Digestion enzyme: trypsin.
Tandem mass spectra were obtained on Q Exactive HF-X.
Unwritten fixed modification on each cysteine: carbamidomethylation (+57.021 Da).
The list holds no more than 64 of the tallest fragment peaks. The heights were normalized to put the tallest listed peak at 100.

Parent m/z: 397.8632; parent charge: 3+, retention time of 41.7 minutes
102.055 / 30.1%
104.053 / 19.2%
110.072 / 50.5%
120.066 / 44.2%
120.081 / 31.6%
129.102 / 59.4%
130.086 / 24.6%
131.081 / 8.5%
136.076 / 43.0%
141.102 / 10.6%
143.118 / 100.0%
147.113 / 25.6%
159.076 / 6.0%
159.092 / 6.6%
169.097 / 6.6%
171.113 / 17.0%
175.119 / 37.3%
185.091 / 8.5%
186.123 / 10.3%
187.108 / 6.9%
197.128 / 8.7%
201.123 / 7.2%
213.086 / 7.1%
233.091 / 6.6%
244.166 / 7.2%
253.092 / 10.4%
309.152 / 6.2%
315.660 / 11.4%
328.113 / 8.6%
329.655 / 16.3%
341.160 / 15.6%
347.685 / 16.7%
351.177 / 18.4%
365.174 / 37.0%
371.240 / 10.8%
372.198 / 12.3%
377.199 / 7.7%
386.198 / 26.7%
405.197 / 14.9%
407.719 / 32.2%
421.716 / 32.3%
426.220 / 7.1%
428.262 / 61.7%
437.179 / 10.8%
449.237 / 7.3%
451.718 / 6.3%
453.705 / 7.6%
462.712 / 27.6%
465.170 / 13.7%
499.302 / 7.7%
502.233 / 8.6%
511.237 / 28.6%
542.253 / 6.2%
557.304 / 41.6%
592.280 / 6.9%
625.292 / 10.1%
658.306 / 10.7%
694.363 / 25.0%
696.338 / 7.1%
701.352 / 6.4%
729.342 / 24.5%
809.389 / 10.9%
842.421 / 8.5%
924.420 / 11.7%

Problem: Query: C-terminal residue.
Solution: Arginine [R].

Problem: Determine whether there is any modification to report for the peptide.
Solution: No.

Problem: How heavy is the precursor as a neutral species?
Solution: Mass (neutral) 1190.568 Da, computed as (m/z − 1.00728) × 3.

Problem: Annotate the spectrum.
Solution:
143.118  a2
428.262  y4
110.072  immonium H
557.304  y5
175.119  y1
102.055  immonium E
511.237  y9++
462.712  y8++
694.363  y6
171.113  b2
347.685  y6++
341.160  y9+++
405.197  y7++
465.170  internal-PDDH
924.420  y8
809.389  y7
371.240  y3
186.123  y3++
328.113  internal-PDD
502.233  y9-H2O++
453.705  y8-H2O++

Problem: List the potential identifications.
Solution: {"GLPDDHEGPVR": "99%"}